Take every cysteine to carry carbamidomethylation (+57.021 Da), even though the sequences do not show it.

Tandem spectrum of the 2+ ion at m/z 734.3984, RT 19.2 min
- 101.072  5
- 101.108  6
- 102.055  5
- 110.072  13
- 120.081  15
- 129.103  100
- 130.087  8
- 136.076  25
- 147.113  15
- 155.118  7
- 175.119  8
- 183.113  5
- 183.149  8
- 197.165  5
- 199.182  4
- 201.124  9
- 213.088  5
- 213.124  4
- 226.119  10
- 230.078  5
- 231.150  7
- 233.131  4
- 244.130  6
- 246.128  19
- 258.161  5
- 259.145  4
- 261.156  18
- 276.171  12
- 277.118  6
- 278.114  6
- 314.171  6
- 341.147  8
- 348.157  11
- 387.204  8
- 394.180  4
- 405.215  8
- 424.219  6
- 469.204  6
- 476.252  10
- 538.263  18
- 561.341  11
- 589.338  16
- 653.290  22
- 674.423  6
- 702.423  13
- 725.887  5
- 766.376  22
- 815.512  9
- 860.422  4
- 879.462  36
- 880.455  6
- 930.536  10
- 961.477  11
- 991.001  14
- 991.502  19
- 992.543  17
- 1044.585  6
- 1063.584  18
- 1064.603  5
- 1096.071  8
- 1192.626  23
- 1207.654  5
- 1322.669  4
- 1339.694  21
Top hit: KFEAILIDNYNK [confident]
Mods: none
Elemental formula: C68H106N16O20
Monoisotopic mass: 1466.7769 Da
Error: +3.6 ppm
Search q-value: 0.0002
Measured neutral mass: 1466.782 Da
Order not shown by the fragments: none
Peak identities:
a1 101.108
imm E 102.055
imm F 120.081
y1-H2O 129.103
y1-NH3 130.087
imm Y 136.076
y1 147.113
internal DN 230.078
y2-NH3 244.130
b2-H2O 258.161
b2-NH3 259.145
y2 261.156
b2 276.171
internal FE 277.118
internal NY 278.114
internal EAI 314.171
internal FEA 348.157
b3-H2O 387.204
b3 405.215
y3 424.219
b4 476.252
y4 538.263
a5 561.341
b5 589.338
y5 653.290
a6 674.423
b6 702.423
prec-NH3²⁺ 725.887
y6 766.376
b7 815.512
y7 879.462
b8 930.536
y8 992.543
b9 1044.585
y9 1063.584
y10 1192.626
b10 1207.654
y11-NH3 1322.669
y11 1339.694

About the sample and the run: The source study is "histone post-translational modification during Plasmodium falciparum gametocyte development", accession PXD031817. Sample source (organism): Plasmodium falciparum 3D7. Saponin-released gametocytes lysed in Triton buffer; histones acid-extracted (0.25 M HCl), TCA-precipitated, separated by SDS-PAGE, three gel slices digested with trypsin, chymotrypsin or elastase; NanoAcquity nanoLC coupled to Q Exactive Plus Orbitrap MS/MS. Conditions of this sample: strain: 3D7; material: gametocytes; extract: acid-extracted histones, in-gel digest. The protease here was trypsin. Instrument | Q Exactive Plus.